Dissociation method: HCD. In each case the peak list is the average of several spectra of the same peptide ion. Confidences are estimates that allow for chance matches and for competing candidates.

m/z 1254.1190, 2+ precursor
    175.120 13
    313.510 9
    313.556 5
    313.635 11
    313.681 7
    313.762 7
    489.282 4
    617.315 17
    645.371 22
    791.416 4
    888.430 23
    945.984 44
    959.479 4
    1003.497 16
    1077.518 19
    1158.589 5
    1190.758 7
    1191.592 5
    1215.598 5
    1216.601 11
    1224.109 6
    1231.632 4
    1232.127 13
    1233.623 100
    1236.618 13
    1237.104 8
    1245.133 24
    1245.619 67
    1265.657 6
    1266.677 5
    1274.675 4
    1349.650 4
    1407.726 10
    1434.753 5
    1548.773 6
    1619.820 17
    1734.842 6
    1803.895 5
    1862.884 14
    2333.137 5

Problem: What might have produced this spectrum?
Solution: LMKEDRDANYIAQNAEGVTVNR (near certain)

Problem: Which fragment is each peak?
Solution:
  1245.62 prec-NH3^2
  945.98 y17^2
  1245.13 prec-H2O^2
  888.43 b7
  645.37 y6
  1619.82 y15
  617.32 b5
  1003.50 y18^2
  1862.88 b16
  175.12 y1
  1734.84 y16
  1548.77 b13
  1158.59 y11
  2333.14 b21
  1434.75 y13
  959.48 b8
  1349.65 b11
  489.28 y4

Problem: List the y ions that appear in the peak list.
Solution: y1, y4, y6, y11, y13, y15, y16, y17 and y18.